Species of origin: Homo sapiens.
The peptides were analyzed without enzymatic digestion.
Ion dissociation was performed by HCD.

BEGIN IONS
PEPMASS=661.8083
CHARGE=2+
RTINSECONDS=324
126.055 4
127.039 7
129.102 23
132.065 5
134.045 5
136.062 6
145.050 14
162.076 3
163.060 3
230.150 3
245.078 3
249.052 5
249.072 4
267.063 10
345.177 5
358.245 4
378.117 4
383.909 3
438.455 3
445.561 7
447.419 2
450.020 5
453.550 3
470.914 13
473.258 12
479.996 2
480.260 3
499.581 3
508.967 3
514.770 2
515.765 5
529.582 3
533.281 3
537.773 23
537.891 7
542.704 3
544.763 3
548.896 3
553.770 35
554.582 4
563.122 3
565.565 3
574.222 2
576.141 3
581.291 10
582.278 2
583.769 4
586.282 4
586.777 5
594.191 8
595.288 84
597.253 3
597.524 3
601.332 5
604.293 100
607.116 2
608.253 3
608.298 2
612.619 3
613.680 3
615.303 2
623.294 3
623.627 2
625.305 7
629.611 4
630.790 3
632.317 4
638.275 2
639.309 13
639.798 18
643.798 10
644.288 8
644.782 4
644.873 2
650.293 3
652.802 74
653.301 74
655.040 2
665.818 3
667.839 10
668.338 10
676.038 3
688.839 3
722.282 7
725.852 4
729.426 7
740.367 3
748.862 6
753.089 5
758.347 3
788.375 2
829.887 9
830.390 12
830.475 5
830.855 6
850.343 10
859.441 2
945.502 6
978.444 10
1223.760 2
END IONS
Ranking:
- DTKKQKTDEDD | secure
PTMs: none | Elemental formula: C52H87N15O25 | Precursor mass error: +1.7 ppm | Intensity explained: 56% | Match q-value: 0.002 | Source protein: Prothymosin alpha (PTMA, P06454) | Location: 101-111 | Measured neutral mass: 1321.602 Da | Stretches of unproven order: none
Ion assignments:
134.045  y1
249.072  y2
378.117  y3
594.191  y5
722.282  y6
850.343  y7
978.444  y8
553.770  y9++
604.293  y10++
345.177  b3
601.332  b5
729.426  b6
830.475  b7
945.502  b8
537.773  b9++
595.288  b10++
544.763  y9-H2O++
586.282  b10-H2O++
586.777  b10-NH3++
652.802  parent-H2O++
653.301  parent-NH3++
230.150  int TK
245.078  int DE
358.245  int TKK